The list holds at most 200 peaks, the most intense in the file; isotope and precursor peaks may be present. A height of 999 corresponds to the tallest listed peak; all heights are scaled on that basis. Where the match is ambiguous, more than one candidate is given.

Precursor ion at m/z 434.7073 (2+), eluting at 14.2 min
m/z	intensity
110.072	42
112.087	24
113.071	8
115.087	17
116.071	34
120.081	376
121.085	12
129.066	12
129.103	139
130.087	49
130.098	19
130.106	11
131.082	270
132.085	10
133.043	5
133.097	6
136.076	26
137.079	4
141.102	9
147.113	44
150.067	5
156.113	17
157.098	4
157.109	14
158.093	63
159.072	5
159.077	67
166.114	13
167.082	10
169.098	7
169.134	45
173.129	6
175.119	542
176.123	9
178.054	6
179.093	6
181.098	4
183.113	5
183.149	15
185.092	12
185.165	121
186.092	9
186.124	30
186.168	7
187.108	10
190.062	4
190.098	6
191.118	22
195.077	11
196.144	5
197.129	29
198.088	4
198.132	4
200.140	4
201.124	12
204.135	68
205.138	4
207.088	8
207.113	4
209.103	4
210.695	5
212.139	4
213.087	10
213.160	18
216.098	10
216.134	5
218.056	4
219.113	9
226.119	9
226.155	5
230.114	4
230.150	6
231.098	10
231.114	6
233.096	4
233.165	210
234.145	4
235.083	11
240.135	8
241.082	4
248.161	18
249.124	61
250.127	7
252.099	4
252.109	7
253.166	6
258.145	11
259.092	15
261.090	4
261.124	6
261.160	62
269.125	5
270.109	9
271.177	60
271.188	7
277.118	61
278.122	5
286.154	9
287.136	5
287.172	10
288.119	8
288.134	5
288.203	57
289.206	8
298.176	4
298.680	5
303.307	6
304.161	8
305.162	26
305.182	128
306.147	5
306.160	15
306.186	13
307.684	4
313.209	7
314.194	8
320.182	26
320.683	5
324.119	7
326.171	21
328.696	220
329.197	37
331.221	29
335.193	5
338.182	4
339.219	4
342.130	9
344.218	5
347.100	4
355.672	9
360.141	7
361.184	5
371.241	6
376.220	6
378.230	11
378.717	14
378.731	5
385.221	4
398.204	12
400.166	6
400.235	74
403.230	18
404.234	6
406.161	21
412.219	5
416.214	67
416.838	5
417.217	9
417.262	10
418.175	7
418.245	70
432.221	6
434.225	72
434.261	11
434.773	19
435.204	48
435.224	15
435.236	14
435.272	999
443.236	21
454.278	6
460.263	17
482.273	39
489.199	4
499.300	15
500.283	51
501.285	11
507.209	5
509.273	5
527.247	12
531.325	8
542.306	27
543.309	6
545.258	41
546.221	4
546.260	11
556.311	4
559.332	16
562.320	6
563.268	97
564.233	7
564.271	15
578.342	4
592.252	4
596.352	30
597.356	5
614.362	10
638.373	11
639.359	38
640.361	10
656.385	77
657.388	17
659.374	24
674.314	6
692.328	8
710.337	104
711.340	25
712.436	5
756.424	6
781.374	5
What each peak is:
* 120.081 = imm F
* 121.085 = imm F M+1
* 129.103 = y1-H2O+
* 130.087 = y1-NH3+
* 130.106 = y1-H2O+ M+1
* 131.082 = a2+
* 132.085 = a2+ M+1
* 147.113 = y1+
* 159.077 = b2+
* 186.124 = y2-H2O+
* 187.108 = y2-NH3+
* 204.135 = y2+
* 205.138 = y2+ M+1
* 209.103 = y4-NH3++
* 270.109 = ETG-H2O internal
* 287.172 = y3-H2O+
* 288.119 = ETG internal
* 288.134 = b3-H2O+
* 305.182 = y3+
* 306.147 = b3+
* 306.186 = y3+ M+1
* 342.130 = EET-H2O internal
* 355.672 = y6++
* 360.141 = EET internal
* 406.161 = FEE internal
* 416.214 = y4-H2O+
* 417.217 = y4-H2O+ M+1
* 507.209 = FEET internal
* 545.258 = y5-H2O+
* 546.221 = b5-H2O+
* 546.260 = y5-H2O+ M+1
* 563.268 = y5+
* 564.233 = b5+
* 564.271 = y5+ M+1
* 692.328 = y6-H2O+
* 710.337 = y6+
* 711.340 = y6+ M+1
* 781.374 = y7+
First choice: SAFEETGK (0.99)
Mods: none
Formula: C37H57N9O15
Protein: Protein canopy homolog 3 (Cnpy3, Q9DAU1)
Protein positions: 61-68
Protein's organism: Mus musculus
Observed mass: 867.400 Da
Order not shown by the fragments: none

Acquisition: Sample from Mus musculus. Conditions of this sample: strain: C57BL/6J; material: isolated lung alveolar type 2 cells; genotype: Sftpc I73T knock-in (I73T/CreERT). The digesting enzyme was trypsin. Instrument = Q Exactive HF; fragmentation = HCD.